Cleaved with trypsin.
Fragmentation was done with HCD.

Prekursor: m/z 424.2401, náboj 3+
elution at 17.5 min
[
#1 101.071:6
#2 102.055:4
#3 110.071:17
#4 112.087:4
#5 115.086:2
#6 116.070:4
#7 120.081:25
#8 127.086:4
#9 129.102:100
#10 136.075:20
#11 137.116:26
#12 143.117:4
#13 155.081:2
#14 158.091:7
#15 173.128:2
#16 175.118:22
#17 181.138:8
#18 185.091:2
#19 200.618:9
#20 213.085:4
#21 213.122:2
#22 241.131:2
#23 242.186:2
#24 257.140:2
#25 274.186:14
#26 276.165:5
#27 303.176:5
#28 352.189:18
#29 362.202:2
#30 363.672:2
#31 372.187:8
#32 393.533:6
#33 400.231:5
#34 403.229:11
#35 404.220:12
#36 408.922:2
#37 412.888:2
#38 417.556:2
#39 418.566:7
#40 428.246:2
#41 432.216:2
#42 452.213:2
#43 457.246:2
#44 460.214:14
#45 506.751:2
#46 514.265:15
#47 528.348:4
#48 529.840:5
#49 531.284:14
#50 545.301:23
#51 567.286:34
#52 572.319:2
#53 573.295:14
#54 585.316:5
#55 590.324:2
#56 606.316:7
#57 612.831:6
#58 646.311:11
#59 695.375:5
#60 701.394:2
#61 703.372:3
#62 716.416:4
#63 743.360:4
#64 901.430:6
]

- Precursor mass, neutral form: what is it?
  Applying (m/z − 1.00728) × 3 yields 1269.698 Da.

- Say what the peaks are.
  175.118 is y(1) +R; 274.186 is y(2) +V; 403.229 is y(3) +E; 531.284 is y(4) +Q; 646.311 is y(5) +D; 743.360 is y(6) +P; 372.187 is y(6)^2; 901.430 is y(8) +SA; 242.186 is b(2) +KL; 528.348 is b(5) +KSA; 158.091 is y(1)-NH3; 514.265 is y(4)-NH3; 257.140 is y(4)-H2O^2; 363.672 is y(6)-NH3^2; 506.751 is y(9)-NH3^2; 362.202 is b(7)-NH3^2; 418.566 is p-NH3^3; 101.071 is Imm-Q; 102.055 is Imm-E; 112.087 is Imm-R-NH3

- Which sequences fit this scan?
  KLKSAPDQEVR
Conf.: secure, 99%

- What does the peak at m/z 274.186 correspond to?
  Peak m/z 274.186 -> y(2): the last 2 residues (VR), charge 1+.

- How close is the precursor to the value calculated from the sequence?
  The theoretical m/z is 424.2420, which gives an error of -4.4 ppm.

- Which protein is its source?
  ADP-ribosylation factor-like protein 3 (ARL3, P36405), residues 9 to 19.

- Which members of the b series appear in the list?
  b2 and b5.